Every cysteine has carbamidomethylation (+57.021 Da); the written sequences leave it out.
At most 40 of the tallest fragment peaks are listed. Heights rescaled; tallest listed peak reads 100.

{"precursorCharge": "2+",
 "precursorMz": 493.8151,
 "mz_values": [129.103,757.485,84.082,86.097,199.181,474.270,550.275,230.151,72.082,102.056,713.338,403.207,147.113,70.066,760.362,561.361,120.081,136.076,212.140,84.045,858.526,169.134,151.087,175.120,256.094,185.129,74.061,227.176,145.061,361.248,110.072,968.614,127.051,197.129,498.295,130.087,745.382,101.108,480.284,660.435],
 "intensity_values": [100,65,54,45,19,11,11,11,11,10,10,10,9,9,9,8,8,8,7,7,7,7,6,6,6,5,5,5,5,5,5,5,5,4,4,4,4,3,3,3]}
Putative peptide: KTPVTVTLK [almost certain]
PTMs: none
Mass error: -1.6 ppm
Share of listed intensity explained: 67%
Cleavages seen: 6 of 8
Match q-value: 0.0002
Source protein: Hypoxia up-regulated protein 1 (Hyou1, Q9JKR6)
Protein positions: 67-75
Species: Mus musculus
Precursor neutral mass: 985.616 Da
Ions assigned: Imm-P 70.066 | Imm-V 72.082 | Imm-T 74.061 | Imm-K-NH3 84.082 | Imm-L/I 86.097 | a1 101.108 | y1-H2O 129.103 | y1-NH3 130.087 | y1 147.113 | b2-H2O 212.140 | b2 230.151 | y3 361.248 | int. PVTVT 498.295 | y5 561.361 | y6 660.435 | y7 757.485 | y8 858.526

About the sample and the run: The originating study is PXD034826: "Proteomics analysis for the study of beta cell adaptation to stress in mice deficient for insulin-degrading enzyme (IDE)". The material is from Mus musculus. Proteins were subjected to digestion with trypsin. Acquired on timsTOF. Where isotope peaks gave a fragment's charge, it was converted to its singly charged m/z.